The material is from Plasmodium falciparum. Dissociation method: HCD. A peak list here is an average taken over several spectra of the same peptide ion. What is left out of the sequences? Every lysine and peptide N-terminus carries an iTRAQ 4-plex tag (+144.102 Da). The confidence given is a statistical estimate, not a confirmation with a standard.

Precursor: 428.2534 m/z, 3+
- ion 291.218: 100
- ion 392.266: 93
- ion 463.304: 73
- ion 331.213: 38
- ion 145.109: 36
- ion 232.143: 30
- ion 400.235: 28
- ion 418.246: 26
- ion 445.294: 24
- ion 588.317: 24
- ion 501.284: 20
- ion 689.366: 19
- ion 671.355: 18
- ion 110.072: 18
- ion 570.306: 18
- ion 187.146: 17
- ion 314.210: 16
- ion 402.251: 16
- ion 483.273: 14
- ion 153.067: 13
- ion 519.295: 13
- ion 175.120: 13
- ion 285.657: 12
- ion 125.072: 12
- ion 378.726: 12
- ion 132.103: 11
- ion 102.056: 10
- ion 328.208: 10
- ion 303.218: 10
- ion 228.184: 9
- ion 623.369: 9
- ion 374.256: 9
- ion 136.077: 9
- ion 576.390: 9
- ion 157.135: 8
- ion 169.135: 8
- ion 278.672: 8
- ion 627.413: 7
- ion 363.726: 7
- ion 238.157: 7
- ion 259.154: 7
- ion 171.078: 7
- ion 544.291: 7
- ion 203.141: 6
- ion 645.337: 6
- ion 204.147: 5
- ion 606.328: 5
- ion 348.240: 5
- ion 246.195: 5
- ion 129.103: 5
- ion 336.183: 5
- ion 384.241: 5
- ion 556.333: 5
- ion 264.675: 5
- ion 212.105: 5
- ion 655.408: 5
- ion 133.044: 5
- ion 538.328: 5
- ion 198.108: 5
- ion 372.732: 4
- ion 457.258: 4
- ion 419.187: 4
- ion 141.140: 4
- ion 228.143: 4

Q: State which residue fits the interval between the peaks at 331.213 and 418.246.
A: Gap: 87.033 | Match: serine (S) | Residue mass: 87.032

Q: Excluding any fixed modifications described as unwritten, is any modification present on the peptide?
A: No, nothing to report.

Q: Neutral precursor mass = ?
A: Multiplying (m/z − 1.00728) by 3 gives a neutral mass of 1281.738 Da.

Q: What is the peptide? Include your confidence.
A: SVSTSTLATK (prob. 0.99)

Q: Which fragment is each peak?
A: {"y1": 291.218, "y2": 392.266, "y3": 463.304, "b2": 331.213, "intact tag": 145.109, "b1": 232.143, "b3-18": 400.235, "b3": 418.246, "y3-18": 445.294, "b5-18": 588.317, "b4-18": 501.284, "b6-18": 689.366, "b4": 519.295, "a2": 303.218, "y2-18": 374.256, "y4": 576.390, "a1": 204.147, "b5": 606.328}

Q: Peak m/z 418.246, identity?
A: That peak, m/z 418.246, is b3: the first 3 residues (SVS), charge 1+.